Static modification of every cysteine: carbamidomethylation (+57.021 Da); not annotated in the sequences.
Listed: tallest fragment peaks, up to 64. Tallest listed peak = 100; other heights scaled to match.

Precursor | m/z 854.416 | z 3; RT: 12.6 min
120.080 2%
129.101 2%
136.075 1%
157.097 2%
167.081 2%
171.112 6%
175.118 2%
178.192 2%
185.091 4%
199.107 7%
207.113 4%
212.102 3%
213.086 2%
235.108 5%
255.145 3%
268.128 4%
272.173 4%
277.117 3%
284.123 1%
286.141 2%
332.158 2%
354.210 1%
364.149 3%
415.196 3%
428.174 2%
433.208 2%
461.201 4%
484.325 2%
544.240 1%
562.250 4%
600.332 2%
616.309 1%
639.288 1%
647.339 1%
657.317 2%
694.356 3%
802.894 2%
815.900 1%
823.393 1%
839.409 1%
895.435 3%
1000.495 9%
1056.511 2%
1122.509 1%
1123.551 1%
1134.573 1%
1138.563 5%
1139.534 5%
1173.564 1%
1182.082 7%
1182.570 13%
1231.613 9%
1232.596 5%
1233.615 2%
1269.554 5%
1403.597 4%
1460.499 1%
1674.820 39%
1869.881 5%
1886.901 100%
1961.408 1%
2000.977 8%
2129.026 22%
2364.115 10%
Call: TPSFELPDASERPPTYCELVPR
Chance of being right: 0.99
Mods: only the fixed ones | Elemental formula: C113H173N29O37S | Calculated monoisotopic mass: 2560.2268 Da | Matched intensity: 80% | Cleavages seen: 13 of 21 | Neutral mass: 2560.226 Da
Assigned peaks: immonium F at 120.080, immonium Y at 136.075, internal PS-CO at 157.097, internal PS-H2O at 167.081, a2+ at 171.112, y1+ at 175.118, internal PS at 185.091, b2+ at 199.107, internal SF-CO at 207.113, internal PD at 213.086, internal SF at 235.108, y2-NH3+ at 255.145, b3-H2O+ at 268.128, y2+ at 272.173, internal FE at 277.117, internal PDA at 284.123, b3+ at 286.141, internal PSF at 332.158, y3-NH3+ at 354.210, internal SFE at 364.149, b4-H2O+ at 415.196, b4+ at 433.208, internal PSFE at 461.201, y4+ at 484.325, b5-H2O+ at 544.240, b5+ at 562.250, y10++ at 616.309, b6-H2O+ at 657.317, y11++ at 694.356, y15++ at 895.435, y17++ at 1000.495, y18-NH3++ at 1056.511, y9+ at 1134.573, y19++ at 1138.563, y20-NH3++ at 1173.564, y20++ at 1182.082, y10+ at 1231.613, y14+ at 1674.820, y16-NH3+ at 1869.881, y16+ at 1886.901, y18+ at 2129.026

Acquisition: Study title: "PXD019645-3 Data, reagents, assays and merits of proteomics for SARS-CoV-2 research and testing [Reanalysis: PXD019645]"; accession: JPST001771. Conditions of this sample: material: cells. The peptides come from proteins digested with trypsin. These spectra were measured on Orbitrap Fusion Lumos.